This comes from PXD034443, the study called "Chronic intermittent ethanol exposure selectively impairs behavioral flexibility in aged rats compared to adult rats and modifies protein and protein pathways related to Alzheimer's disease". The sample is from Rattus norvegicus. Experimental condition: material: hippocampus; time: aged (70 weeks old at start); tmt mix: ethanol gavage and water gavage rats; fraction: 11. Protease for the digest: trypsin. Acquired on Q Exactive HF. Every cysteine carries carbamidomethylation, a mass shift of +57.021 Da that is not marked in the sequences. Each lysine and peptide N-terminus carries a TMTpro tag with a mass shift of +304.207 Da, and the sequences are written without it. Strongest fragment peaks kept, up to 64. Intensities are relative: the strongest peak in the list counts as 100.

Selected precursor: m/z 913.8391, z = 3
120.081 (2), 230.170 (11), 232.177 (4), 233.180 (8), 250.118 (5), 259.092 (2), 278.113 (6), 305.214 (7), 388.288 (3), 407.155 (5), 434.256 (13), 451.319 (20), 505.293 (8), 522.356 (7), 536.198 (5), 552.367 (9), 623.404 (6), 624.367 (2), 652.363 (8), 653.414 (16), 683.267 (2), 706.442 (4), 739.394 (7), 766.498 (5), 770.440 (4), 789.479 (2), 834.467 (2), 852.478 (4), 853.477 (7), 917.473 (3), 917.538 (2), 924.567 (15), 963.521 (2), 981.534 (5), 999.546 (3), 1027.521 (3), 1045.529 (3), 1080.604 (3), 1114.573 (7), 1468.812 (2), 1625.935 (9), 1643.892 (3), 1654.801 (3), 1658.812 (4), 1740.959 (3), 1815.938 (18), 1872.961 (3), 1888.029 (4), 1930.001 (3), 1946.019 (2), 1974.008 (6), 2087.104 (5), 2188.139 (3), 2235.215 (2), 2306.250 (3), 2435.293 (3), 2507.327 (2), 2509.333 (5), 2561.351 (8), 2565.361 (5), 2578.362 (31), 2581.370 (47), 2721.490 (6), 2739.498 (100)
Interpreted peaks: Imm-F at 120.081 | whole tag at 305.214 | b1 at 434.256 | y1 at 451.319 | b2 at 505.293 | y2 at 552.367 | a3 at 624.367 | b3 at 652.363 | y3 at 653.414 | b4 at 739.394 | y4 at 766.498 | b5-H2O at 834.467 | b5 at 852.478 | y6 at 924.567 | b6-H2O at 981.534 | b6 at 999.546 | b7 at 1114.573 | y10 at 1625.935 | b9 at 1643.892 | y11 at 1740.959 | b11 at 1815.938 | b12 at 1872.961 | y12 at 1888.029 | a13 at 1946.019 | b13 at 1974.008 | b14 at 2087.104 | b15 at 2188.139 | y15 at 2235.215 | y16 at 2306.250 | parent at 2739.498
Rank 1: EAFSLFDKD[-18.0106]GDGTITTK
Confidence: uncertain
Close rivals: EAFSLFDKDGD[-18.0106]GTITTK (outside chance)
Localization is not certain.